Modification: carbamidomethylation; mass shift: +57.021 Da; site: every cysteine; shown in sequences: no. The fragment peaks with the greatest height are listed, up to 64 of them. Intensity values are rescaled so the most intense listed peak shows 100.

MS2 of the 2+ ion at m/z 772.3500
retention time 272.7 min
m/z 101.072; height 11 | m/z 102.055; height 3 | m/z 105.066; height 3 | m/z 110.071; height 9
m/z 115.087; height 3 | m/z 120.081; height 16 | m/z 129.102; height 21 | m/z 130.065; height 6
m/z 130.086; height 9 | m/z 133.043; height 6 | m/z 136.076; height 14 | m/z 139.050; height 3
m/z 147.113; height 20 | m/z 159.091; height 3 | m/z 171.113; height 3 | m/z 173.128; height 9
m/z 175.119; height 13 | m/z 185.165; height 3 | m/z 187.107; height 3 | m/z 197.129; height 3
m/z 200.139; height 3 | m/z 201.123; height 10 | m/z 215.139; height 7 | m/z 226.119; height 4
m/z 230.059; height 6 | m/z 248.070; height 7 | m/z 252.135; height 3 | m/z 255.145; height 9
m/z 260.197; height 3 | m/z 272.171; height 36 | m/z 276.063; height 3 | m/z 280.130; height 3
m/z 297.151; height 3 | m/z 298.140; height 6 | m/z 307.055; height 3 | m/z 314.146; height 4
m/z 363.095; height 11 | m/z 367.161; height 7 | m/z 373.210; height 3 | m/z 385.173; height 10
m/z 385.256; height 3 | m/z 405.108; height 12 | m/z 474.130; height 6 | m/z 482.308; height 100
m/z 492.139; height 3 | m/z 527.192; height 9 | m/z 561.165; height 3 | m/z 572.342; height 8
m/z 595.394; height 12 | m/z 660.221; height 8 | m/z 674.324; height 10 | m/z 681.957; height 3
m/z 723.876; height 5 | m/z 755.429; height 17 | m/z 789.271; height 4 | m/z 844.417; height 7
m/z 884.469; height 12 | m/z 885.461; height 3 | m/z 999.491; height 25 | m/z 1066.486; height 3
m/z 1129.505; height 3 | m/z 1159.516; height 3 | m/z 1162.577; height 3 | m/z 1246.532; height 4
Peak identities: 175.119 y1 +R; 272.171 y2 +P; 385.256 y3 +L; 482.308 y4 +P; 595.394 y5 +I; 755.429 y6 +C; 884.469 y7 +E; 999.491 y8 +D; 1159.516 y9 +C; 1246.532 y10 +S; 298.140 b3 +(-17.03)-QSV; 385.173 b4 +S; 660.221 b6 +CD; 789.271 b7 +E; 255.145 y2-NH3; 280.130 b3-H2O; 367.161 b4-H2O; 527.192 b5-H2O; 187.107 int. SV; 230.059 int. SC-H2O; 248.070 int. SC; 276.063 int. CD; 363.095 int. SCD; 405.108 int. CDE; 492.139 int. SCDE; 101.072 imm Q; 102.055 imm E; 133.043 imm C(cam)
Best candidate: (-17.03)-QSVSCDECIPLPR
Reliability: secure
Theoretical neutral mass: 1542.6807 Da; Mass error: +3.1 ppm; Matched intensity: 61%; Taxon: Homo sapiens

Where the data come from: Species: Homo sapiens. Cleavage enzyme: trypsin. MS2 fragmentation method: HCD.